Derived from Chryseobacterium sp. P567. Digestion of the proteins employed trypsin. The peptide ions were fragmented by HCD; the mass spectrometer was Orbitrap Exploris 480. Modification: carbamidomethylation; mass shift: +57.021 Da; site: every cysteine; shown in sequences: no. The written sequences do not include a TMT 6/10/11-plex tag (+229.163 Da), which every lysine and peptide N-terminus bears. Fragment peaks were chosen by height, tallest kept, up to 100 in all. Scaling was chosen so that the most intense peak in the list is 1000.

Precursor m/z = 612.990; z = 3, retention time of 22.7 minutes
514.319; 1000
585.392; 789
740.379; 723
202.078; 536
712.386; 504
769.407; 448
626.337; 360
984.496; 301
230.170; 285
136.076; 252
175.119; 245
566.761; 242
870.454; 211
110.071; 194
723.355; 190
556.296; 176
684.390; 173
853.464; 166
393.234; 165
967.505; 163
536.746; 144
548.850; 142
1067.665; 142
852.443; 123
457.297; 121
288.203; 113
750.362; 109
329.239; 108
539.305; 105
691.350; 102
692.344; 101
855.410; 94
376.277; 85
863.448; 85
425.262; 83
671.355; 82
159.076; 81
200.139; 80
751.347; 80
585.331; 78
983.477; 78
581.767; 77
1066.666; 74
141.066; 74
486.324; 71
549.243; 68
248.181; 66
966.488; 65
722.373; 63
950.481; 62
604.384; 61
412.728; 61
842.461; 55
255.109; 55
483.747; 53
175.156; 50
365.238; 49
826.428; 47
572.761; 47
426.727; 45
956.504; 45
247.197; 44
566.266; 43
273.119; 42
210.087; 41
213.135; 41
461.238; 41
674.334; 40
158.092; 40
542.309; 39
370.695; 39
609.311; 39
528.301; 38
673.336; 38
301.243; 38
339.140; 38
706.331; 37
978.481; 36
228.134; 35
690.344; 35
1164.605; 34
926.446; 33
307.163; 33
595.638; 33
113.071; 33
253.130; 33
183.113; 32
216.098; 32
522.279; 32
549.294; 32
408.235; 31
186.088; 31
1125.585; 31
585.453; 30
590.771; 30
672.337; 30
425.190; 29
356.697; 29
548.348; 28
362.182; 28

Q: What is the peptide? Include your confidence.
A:
  YYGVGTNINSNHLR - almost certain

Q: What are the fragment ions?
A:
- immonium H, 110.07
- immonium Y, 136.08
- internal-GT-H2O, 141.07
- y1-NH3+, 158.09
- internal-GT, 159.08
- y1+, 175.12
- internal-NI-CO, 200.14
- y3++, 213.14
- internal-TN, 216.10
- internal-NI, 228.13
- whole tag, 230.17
- internal-GTN-H2O, 255.11
- internal-GTN, 273.12
- y2+, 288.20
- internal-SNH, 339.14
- y6-NH3++, 362.18
- a1+, 365.24
- y6++, 370.70
- b1+, 393.23
- y3-NH3+, 408.24
- y3+, 425.26
- y4-NH3+, 522.28
- a2+, 528.30
- y4+, 539.31
- b2+, 556.30
- y5-NH3+, 609.31
- y5+, 626.34
- a4+, 684.39
- b4+, 712.39
- y6-H2O+, 722.37
- y6-NH3+, 723.36
- y6+, 740.38
- b5+, 769.41
- a6+, 842.46
- b6-H2O+, 852.44
- y7+, 853.46
- b6+, 870.45
- y8-NH3+, 950.48
- a7+, 956.50
- b7-H2O+, 966.49
- y8+, 967.51
- b7+, 984.50
- y10+, 1125.59

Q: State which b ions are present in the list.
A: b1, b2, b4, b5, b6 and b7.

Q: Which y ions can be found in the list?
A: y1, y2, y3, y4, y5, y6, y7, y8 and y10.

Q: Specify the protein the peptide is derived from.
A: Thioesterase (AOB46_04290, A0A0N1KSN3, Chryseobacterium indologenes), residues 85 to 98 (other genes whose proteins hold it: 2).